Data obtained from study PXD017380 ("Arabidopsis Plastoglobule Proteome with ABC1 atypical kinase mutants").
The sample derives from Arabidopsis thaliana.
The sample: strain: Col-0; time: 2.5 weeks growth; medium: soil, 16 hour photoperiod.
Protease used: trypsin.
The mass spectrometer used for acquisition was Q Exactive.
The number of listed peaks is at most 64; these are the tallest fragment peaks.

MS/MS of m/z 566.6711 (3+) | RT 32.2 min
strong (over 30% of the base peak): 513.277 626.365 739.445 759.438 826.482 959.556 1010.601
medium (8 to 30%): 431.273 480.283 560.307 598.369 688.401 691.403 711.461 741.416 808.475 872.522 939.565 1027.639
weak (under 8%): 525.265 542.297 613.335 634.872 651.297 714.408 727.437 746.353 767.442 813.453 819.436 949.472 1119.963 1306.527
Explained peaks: 560.307 [y5]; 688.401 [y6]; 759.438 [y7]; 872.522 [y8]; 959.556 [y9]; 480.283 [y9^2]; 513.277 [b4]; 626.365 [b5]; 739.445 [b6]; 826.482 [b7]; 939.565 [b8]; 1010.601 [b9]; 691.403 [b12^2]; 542.297 [y5-H2O]; 808.475 [b7-H2O]; 767.442 [b14-H2O^2]; 598.369 [a5]
Plausible peptides: {"RLENLLSLAKENVAK": "almost certain"}
Mods: none | Mass error: +4.6 ppm | Intensity explained: 84% | Measured neutral mass: 1696.991 Da